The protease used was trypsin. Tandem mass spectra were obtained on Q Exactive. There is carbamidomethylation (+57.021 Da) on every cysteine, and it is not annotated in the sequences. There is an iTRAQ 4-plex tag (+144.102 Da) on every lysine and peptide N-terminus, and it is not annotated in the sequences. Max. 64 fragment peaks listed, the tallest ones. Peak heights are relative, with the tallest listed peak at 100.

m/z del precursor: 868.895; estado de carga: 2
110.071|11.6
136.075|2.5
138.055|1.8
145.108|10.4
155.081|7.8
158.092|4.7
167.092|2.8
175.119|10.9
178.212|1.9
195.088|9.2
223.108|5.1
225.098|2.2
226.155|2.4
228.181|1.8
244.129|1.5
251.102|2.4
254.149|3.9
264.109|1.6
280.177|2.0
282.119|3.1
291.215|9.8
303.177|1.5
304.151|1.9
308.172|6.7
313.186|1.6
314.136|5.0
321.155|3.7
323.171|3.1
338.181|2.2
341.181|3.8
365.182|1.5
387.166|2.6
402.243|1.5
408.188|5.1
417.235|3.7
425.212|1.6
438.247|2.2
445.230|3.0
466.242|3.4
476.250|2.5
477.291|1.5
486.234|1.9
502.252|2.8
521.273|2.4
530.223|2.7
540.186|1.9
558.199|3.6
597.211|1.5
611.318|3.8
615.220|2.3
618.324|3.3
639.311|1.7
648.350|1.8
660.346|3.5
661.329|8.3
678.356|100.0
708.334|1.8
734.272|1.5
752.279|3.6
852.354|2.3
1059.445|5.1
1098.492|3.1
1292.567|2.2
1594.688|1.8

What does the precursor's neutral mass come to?
(m/z − 1.00728) × 2 = 1735.775 Da.

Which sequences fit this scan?
YHGHSMSDPGVSYR
Confidence in the match: near certain, 99%

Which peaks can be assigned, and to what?
y1 = 175.119 | y2 = 338.181 | y3 = 425.212 | y6 = 678.356 | y10 = 1098.492 | y12 = 1292.567 | b1 = 308.172 | b2 = 445.230 | b3 = 502.252 | b4 = 639.311 | b8 = 1059.445 | b8(2+) = 530.223 | y1-NH3 = 158.092 | y2-NH3 = 321.155 | y3-NH3 = 408.188 | y6-H2O = 660.346 | y6-NH3 = 661.329 | b5-H2O = 708.334 | a1 = 280.177 | a2 = 417.235 | a4 = 611.318 | PG internal = 155.081 | HG-CO internal = 167.092 | HG internal = 195.088 | SY-CO internal = 223.108 | HS internal = 225.098 | GVS internal = 244.129 | SY internal = 251.102 | PGV internal = 254.149 | GHS-H2O internal = 264.109 | GHS internal = 282.119 | PGVS internal = 341.181 | imm(H) = 110.071 | imm(Y) = 136.075 | cleaved tag = 145.108

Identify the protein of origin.
Pyruvate dehydrogenase E1 component subunit alpha, somatic form, mitochondrial (Pdha1, P35486), residues 289 to 302.

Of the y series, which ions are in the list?
y1, y2, y3, y6, y10 and y12.